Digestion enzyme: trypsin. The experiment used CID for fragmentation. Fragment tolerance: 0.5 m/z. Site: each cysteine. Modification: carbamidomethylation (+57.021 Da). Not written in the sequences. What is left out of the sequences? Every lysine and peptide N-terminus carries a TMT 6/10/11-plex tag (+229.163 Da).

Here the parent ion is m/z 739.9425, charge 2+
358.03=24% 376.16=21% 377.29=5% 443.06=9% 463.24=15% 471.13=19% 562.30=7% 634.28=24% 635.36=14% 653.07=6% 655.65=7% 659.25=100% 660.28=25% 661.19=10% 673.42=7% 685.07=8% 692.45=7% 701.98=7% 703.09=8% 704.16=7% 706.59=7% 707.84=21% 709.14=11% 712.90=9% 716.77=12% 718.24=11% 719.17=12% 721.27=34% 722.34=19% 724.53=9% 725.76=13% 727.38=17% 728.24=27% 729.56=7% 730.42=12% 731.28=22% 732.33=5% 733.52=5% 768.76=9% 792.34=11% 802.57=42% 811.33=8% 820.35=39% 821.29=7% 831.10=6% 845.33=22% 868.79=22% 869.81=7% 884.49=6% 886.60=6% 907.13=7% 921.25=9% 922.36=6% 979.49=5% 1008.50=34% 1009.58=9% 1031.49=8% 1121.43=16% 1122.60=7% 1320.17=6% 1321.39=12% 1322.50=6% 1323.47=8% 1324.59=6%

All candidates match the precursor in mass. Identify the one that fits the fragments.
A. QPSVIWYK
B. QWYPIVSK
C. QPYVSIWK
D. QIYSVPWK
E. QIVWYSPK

QIYSVPWK, candidate D. Matching the b and y ions to the spectrum gives 4 for A, 6 for B, 4 for C, 11 for D and 5 for E.

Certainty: 0.99
Peak identities:
b1: 358.03
y1: 376.16
y1 M+1: 377.29
a2: 443.06
b2: 471.13
y2: 562.30
b3: 634.28
y3: 659.25
y3 M+1: 660.28
b4: 721.27
b4 M+1: 722.34
a5: 792.34
b5: 820.35
b5 M+1: 821.29
y5: 845.33
y6: 1008.50
y6 M+1: 1009.58
y7: 1121.43
y7 M+1: 1122.60